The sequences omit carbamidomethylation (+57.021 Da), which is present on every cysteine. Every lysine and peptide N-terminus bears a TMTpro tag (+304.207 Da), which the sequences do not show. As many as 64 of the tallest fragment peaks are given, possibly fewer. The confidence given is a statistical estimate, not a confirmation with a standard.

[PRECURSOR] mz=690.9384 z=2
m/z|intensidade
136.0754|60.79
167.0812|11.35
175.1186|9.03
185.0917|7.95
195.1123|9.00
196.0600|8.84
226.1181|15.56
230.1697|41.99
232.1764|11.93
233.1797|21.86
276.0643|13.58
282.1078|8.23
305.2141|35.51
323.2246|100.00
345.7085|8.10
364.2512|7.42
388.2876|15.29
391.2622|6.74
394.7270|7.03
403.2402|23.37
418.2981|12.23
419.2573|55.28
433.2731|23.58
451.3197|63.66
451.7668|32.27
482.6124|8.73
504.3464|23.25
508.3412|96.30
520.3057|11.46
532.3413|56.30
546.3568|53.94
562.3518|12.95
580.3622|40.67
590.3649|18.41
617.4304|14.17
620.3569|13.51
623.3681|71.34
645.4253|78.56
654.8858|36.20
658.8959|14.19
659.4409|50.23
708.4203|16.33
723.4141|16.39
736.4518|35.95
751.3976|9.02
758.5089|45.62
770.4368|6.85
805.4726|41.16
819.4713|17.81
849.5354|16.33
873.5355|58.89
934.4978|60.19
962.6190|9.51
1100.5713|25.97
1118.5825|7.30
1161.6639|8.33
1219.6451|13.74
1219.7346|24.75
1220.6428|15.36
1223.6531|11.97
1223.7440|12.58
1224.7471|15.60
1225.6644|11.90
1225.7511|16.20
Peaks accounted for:
- y1 +K, 451.3197
- y2 +G, 508.3412
- y3 +N(+0.98), 623.3681
- y4 +L, 736.4518
- y5 +L, 849.5354
- y6 +L, 962.6190
- b1 +N, 419.2573
- b2 +L, 532.3413
- b3 +L, 645.4253
- b4 +L, 758.5089
- b5 +N(+0.98), 873.5355
- a1, 391.2622
- a2, 504.3464
- a3, 617.4304
- whole tag, 305.2141
Match: NLLLN(+0.98)GK - 50%; alternatively NIIIN(+0.98)GK - 50%
The I/L forms fit the peaks equally well.
Precursor neutral mass: 1379.862 Da

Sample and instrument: The sample was obtained from Homo sapiens. Cells lysed in SDC/SLS phase-transfer buffer, reduced, alkylated, Lys-C/trypsin digested, TMTpro 18-plex labelled, pooled, high-pH reversed-phase fractionated into 8 fractions; nano-LC C18 50 min gradient, Orbitrap Fusion Lumos DDA HCD MS2. Conditions of this sample: strain: SK-N-BE(2)C; material: cells; medium: DMEM with 10% fetal bovine serum; mixed conditions: Regorafenib vs DMSO vehicle, DHODH shRNA knockdown vs LacZ control; fraction: fraction 7. The peptides come from proteins digested with trypsin. Precursors were fragmented using HCD; instrument: Orbitrap Fusion Lumos.